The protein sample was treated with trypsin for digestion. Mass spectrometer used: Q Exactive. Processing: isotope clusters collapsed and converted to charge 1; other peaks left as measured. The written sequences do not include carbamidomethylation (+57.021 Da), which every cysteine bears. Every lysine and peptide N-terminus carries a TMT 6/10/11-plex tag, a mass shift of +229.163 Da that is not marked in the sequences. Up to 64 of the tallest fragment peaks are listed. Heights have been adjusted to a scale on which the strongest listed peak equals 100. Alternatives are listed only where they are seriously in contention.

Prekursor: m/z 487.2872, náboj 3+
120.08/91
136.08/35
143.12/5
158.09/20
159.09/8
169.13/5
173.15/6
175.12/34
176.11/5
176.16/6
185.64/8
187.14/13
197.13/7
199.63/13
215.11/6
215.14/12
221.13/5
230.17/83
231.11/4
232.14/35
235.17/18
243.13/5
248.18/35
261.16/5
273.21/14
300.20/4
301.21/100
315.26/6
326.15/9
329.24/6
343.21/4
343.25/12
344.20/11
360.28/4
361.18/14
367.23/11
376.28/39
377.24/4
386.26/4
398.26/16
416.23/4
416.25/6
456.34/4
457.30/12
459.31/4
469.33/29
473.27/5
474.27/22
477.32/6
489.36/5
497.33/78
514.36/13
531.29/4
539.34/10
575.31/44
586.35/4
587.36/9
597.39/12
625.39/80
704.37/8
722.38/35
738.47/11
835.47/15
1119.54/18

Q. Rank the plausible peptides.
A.
1. APVQLFTLEGR [99%]

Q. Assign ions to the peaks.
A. 175.12 = y1; 232.14 = y2; 361.18 = y3; 474.27 = y4; 575.31 = y5; 722.38 = y6; 835.47 = y7; 301.21 = b1; 398.26 = b2; 497.33 = b3; 625.39 = b4; 738.47 = b5; 158.09 = y1-NH3; 215.11 = y2-NH3; 704.37 = y6-H2O; 273.21 = a1; 469.33 = a3; 597.39 = a4; 169.13 = internal-PV-CO; 187.14 = internal-TL-CO; 197.13 = internal-PV; 215.14 = internal-TL; 243.13 = internal-LE; 261.16 = internal-LF; 120.08 = F immonium; 230.17 = tag ion

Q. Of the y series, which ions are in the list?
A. y1, y2, y3, y4, y5, y6 and y7.

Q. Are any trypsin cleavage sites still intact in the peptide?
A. None present.

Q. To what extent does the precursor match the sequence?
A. The expected m/z is 487.2872, making the error 0.0 ppm.